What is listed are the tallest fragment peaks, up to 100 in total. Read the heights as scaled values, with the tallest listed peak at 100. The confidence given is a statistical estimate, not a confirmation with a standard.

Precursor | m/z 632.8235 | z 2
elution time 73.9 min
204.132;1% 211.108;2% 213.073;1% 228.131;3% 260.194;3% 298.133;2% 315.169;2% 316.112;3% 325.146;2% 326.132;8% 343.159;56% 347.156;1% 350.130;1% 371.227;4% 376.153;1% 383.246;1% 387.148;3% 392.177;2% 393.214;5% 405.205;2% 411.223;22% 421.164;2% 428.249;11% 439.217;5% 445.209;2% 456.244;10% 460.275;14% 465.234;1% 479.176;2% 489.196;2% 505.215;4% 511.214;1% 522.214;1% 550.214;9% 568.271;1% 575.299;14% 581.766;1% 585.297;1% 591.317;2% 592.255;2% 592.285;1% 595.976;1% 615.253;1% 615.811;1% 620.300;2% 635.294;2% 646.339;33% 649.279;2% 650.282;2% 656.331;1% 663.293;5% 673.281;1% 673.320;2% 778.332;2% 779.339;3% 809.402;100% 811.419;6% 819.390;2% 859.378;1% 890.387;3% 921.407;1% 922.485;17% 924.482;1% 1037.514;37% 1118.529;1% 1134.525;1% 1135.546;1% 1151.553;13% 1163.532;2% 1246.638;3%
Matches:
1) LNDIYADAEIK: 99%
Molecular formula: C56H89N13O20; Calculated mass: 1263.6347 Da; Matched intensity: 76%; Backbone bonds with an ion: 9 of 10; Precursor neutral mass: 1263.632 Da
Peak annotations: 260.19 [y2]; 460.28 [y4]; 575.30 [y5]; 646.34 [y6]; 809.40 [y7]; 405.21 [y7^2+]; 922.49 [y8]; 1037.51 [y9]; 1151.55 [y10]; 228.13 [b2]; 343.16 [b3]; 456.24 [b4]; 1118.53 [b10]; 371.23 [y3-H2O]; 1134.53 [y10-NH3]; 211.11 [b2-NH3]; 325.15 [b3-H2O]; 326.13 [b3-NH3]; 439.22 [b4-NH3]; 673.32 [b6-NH3]; 859.38 [b8-NH3]; 315.17 [a3]; 428.25 [a4]; 316.11 [internal DAE]; 350.13 [internal YAD]; 387.15 [internal ADAE]; 392.18 [internal DIY]

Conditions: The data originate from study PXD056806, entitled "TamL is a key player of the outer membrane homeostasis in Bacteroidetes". The sample was obtained from Flavobacterium johnsoniae. The study asks what the TamA-like lipoprotein TamL does in the Bacteroidota Flavobacterium johnsoniae, using an IPTG-controlled TamL depletion strain. Cells were grown with IPTG (TamL expressed) or without it (TamL depleted), and outer membrane fractions and outer membrane vesicles were compared by label-free proteomics, with lipidomics and pull-downs as further analyses. The sample: medium: CYE medium. The peptides result from digestion with trypsin. Instrument = timsTOF Pro.